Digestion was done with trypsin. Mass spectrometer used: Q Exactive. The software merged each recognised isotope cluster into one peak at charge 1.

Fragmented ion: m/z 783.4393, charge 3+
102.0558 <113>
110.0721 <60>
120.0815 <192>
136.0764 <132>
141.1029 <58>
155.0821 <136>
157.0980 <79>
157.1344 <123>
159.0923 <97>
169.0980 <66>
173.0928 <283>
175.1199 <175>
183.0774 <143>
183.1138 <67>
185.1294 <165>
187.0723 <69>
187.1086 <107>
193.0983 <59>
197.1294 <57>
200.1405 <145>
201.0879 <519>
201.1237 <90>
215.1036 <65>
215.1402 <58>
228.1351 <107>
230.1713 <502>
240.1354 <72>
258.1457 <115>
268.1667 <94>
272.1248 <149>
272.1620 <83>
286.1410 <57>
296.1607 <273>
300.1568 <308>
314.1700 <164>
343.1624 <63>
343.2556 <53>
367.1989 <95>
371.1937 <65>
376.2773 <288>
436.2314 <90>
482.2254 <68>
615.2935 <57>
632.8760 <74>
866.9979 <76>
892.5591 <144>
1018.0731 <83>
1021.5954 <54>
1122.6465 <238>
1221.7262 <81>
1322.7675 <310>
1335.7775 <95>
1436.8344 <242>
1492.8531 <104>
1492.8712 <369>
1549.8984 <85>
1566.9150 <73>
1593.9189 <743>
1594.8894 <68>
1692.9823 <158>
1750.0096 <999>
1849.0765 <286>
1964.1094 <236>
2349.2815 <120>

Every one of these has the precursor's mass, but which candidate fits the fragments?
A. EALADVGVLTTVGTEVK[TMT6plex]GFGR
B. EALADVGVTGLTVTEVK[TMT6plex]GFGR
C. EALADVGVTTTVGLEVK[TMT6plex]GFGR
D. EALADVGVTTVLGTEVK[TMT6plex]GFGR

It's B: EALADVGVTGLTVTEVK[TMT6plex]GFGR.

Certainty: near certain
Explained peaks: 102.0558 a1; 120.0815 immonium F; 157.0980 int(VG); 157.1344 int(AL-CO); 173.0928 a2; 175.1199 y1; 183.0774 b2-H2O; 183.1138 int(VT-H2O); 185.1294 int(AL); 187.0723 int(AD); 187.1086 int(DV-CO); 197.1294 int(LT-H2O); 201.0879 b2; 201.1237 int(VT); 215.1036 int(DV); 215.1402 int(LT); 230.1713 tag ion; 240.1354 int(GVT-H2O); 258.1457 int(GVT); 272.1248 int(DVG); 272.1620 int(TGL); 286.1410 int(ADV); 296.1607 b3-H2O; 300.1568 int(LAD); 314.1700 b3; 343.1624 int(ADVG); 367.1989 b4-H2O; 371.1937 int(ALAD); 436.2314 y4; 482.2254 b5-H2O; 866.9979 y15-NH3^2; 892.5591 y6; 1018.0731 y18^2; 1021.5954 y7; 1122.6465 y8; 1221.7262 y9; 1322.7675 y10; 1492.8712 y12; 1593.9189 y13; 1692.9823 y14; 1750.0096 y15; 1849.0765 y16; 1964.1094 y17